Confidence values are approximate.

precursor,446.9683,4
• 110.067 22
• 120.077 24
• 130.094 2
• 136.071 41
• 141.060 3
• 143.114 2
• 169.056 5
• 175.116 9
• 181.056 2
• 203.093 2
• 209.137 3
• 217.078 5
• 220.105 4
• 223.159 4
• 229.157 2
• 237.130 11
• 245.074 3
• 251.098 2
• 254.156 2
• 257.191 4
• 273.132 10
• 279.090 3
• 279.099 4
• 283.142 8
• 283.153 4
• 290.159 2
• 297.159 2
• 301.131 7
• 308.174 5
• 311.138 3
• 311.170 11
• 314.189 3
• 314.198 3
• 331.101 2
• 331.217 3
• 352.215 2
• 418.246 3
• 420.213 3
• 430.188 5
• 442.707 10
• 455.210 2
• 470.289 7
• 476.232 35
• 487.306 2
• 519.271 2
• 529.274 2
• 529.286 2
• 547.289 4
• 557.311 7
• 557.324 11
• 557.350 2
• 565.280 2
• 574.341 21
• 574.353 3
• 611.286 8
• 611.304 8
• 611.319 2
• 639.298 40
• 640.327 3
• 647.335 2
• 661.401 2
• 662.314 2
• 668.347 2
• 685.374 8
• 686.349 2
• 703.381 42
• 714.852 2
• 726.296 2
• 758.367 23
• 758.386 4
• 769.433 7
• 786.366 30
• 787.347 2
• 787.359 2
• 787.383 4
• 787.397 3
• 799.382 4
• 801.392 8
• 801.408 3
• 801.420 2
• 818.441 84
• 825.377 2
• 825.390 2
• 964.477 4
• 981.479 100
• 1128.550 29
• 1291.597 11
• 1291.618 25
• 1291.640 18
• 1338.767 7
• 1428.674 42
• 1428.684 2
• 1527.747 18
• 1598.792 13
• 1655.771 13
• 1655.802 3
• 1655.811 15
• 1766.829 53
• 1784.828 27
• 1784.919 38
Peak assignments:
981.479,y8
818.441,y7
1428.674,y11
703.381,y6
639.298,b6-H2O
476.232,b5-H2O
786.366,b7-H2O
1128.550,y9
1784.828,prec
574.341,y5
1527.747,y12
1598.792,y13
1291.597,y10
442.707,prec-NH3 4+
273.132,int(HY-CO)
175.116,y1
283.142,int(YF-CO)
801.392,y7-NH3
685.374,y6-H2O
470.289,y4-NH3
301.131,int(HY)
557.311,y5-NH3
308.174,int(AVH)
169.056,b2-H2O
964.477,y8-NH3
279.099,int(YD)
314.198,y2-NH3
311.138,int(YF)
245.074,int(DE)
331.217,y2
1655.802,y14
487.306,y4
787.359,b7-H2O iso1
714.852,y11 2+
686.349,y6-NH3
First choice: EGAVHYFYDESGVRR (99%)
Mods: none | Molecular formula: C79H113N23O25 | Mass error: +9.1 ppm | Matched intensity: 57% | Backbone bonds with an ion: 13 of 14 | Precursor neutral mass: 1783.844 Da

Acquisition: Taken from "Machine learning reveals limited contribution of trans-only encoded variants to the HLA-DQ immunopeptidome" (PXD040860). This sample is of Homo sapiens origin. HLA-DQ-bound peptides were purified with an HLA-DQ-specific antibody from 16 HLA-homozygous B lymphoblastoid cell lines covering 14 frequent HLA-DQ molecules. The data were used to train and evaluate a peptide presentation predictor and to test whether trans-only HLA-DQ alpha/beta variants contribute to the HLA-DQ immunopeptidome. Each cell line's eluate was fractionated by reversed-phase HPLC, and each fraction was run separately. The workflow contained no protease digestion step. Measurements were performed with TripleTOF 5600 as the instrument.